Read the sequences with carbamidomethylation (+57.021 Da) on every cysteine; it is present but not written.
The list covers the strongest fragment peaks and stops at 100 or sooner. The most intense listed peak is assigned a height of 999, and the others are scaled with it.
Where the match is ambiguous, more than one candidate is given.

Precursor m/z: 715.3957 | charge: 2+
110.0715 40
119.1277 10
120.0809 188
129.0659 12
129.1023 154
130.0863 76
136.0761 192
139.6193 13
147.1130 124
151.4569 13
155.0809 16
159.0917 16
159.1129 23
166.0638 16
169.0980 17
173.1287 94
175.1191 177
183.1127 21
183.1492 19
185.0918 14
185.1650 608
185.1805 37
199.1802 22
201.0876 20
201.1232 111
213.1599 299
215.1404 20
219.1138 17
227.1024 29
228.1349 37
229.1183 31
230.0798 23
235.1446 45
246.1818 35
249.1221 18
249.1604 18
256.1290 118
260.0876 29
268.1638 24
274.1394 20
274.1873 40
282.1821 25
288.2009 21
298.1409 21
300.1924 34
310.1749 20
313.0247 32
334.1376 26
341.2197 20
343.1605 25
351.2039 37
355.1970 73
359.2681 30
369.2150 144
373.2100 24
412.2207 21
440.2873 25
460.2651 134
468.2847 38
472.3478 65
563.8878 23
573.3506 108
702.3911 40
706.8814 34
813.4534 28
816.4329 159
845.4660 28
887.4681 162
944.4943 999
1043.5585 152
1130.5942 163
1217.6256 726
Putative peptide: VISSVGANEIWVR
Estimated probability: 99%
Modified residues: none
Share of listed intensity explained: 71%
Protein: Sin3 histone deacetylase corepressor complex component SDS3 (SUDS3, Q9H7L9)
Organism: Homo sapiens
Residues whose order the peaks leave open: V1-I2
Matched peaks: 129.07 [internal GA], 159.09 [W immonium], 173.13 [internal IS-CO], 175.12 [y(1)+], 183.11 [internal IS-H2O], 185.17 [a(2)+], 201.12 [internal IS], 213.16 [b(2)+], 228.13 [internal VGA], 256.13 [internal SSV-H2O], 274.14 [internal SSV], 274.19 [y(2)+], 282.18 [b(3)-H2O+], 300.19 [b(3)+], 369.22 [b(4)-H2O+], 460.27 [y(3)+], 468.28 [b(5)-H2O+], 573.35 [y(4)+], 702.39 [y(5)+], 706.88 [p-NH3++], 816.43 [y(6)+], 887.47 [y(7)+], 944.49 [y(8)+], 1043.56 [y(9)+], 1130.59 [y(10)+], 1217.63 [y(11)+]

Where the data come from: Organism: Homo sapiens. Ion dissociation was performed by HCD.